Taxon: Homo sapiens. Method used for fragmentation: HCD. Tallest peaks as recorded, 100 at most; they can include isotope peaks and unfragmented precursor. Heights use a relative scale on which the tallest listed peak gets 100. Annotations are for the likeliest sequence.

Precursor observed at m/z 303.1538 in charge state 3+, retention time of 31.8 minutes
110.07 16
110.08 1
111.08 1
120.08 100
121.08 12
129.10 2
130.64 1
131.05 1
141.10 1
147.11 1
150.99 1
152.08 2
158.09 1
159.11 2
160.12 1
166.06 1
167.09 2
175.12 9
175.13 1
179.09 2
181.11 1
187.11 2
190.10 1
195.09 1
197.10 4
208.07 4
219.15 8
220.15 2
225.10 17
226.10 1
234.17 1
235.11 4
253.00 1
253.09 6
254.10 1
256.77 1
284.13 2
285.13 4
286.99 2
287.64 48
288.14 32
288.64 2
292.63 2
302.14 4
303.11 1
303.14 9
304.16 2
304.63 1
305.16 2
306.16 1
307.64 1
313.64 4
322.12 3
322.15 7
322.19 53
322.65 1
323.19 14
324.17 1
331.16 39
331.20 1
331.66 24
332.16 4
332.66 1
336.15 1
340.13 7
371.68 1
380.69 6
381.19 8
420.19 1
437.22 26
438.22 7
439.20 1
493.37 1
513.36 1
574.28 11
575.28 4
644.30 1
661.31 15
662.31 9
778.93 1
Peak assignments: 175.12 y1 +R, 322.19 y2 +F, 437.22 y3 +D, 574.28 y4 +H, 287.64 y4²⁺, 661.31 y5 +S, 331.16 y5²⁺, 380.69 y6²⁺ +V, 158.09 y1-NH3, 305.16 y2-NH3, 420.19 y3-NH3, 322.15 y5-H2O²⁺, 371.68 y6-H2O²⁺, 219.15 a2, 159.11 int(VS-CO), 187.11 int(VS), 197.10 int(SH-CO), 225.10 int(SH), 253.09 int(HD), 322.12 int(SHD-H2O), 324.17 int(VSH), 340.13 int(SHD), 439.20 int(VSHD), 110.07 imm. H, 120.08 imm. F, 111.08 imm. H iso1, 121.08 imm. F iso1, 220.15 a2 iso1, 226.10 int(SH) iso1, 254.10 int(HD) iso1, 288.14 y4²⁺ iso1, 288.64 y4²⁺ iso2, 322.65 y5-H2O²⁺ iso1, 323.19 y2 iso1, 331.66 y5²⁺ iso1, 332.16 y5²⁺ iso2, 438.22 y3 iso1, 575.28 y4 iso1, 662.31 y5 iso1
Putative peptide: FVSHDFR, probability 99%
Modified residues: none
Formula: C42H58N12O11
Monoisotopic mass: 906.4348 Da
Share of listed intensity explained: 87%
Backbone bonds with an ion: 6 of 6
Protein match: Proteinase-activated receptor 2 (F2RL1, P55085)
Organism: Homo sapiens
Neutral mass: 906.440 Da